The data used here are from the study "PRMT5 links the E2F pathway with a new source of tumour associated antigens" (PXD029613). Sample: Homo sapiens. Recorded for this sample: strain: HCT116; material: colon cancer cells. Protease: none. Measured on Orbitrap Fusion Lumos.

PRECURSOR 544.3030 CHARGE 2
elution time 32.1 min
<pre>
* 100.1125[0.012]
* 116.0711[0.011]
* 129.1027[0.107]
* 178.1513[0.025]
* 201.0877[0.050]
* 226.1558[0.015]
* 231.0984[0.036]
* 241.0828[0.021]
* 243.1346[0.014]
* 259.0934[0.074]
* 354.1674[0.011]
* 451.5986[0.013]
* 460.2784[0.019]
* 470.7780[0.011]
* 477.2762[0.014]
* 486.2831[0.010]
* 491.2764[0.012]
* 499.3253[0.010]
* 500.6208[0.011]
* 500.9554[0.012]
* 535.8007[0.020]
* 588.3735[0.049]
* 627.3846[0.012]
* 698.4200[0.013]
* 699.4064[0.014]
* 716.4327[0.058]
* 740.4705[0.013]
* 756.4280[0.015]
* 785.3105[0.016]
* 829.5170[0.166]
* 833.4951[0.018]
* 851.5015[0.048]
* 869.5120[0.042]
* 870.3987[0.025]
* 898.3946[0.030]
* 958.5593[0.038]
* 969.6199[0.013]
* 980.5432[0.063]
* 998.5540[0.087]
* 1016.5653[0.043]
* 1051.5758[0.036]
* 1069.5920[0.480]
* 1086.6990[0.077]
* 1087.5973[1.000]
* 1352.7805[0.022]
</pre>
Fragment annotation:
ion	m/z
y4	460.28
y5 +K	588.37
y6 +Q	716.43
y7 +I	829.52
y8 +E	958.56
b2 +EE	259.09
b6	756.43
b7 +L	869.51
b8 +E	998.55
y2-H2O	201.09
y6-H2O	698.42
y6-NH3	699.41
y8-H2O(2+)	470.78
b2-H2O	241.08
b3-H2O	354.17
b7-H2O	851.50
b8-H2O	980.54
a2	231.10
p	1087.60
internal KKLE	499.33
Call: EEIQKKLEA (high)
Modifications: none | Elemental formula: C47H82N12O17 | Share of listed intensity explained: 63% | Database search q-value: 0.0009 | Order not shown by the fragments: none